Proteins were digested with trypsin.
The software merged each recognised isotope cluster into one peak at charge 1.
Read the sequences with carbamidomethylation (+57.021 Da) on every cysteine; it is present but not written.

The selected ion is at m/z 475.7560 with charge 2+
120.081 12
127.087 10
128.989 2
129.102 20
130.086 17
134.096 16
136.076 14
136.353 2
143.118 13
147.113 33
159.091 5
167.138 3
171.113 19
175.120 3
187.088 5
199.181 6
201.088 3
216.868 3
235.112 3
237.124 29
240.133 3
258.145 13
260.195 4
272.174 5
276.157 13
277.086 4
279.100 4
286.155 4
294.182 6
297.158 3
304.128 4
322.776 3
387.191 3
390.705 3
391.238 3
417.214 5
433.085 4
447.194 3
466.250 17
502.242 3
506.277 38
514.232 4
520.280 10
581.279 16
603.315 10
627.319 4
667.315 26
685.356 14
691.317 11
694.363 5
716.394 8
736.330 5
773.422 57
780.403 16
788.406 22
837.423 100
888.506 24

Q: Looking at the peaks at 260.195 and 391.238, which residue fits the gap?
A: The spacing comes out at 131.043. That corresponds to methionine (M), residue mass 131.040.

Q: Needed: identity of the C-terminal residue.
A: K, that is, lysine.

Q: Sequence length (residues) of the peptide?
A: Peptide length = 8 residues.

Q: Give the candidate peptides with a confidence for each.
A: LGLM(ox)EMIK
Confidence: 99%
Lower-ranked matches: -

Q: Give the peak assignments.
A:
y1-18: 129.102
y1-17: 130.086
a2: 143.118
y1: 147.113
b2: 171.113
y2: 260.195
y6^2: 390.705
y3: 391.238
internal GLM(ox)E: 447.194
y4: 520.280
y5-64: 603.315
b6-64: 627.319
y5: 667.315
b6: 691.317
y7-64: 773.422
y6: 780.403
y7: 837.423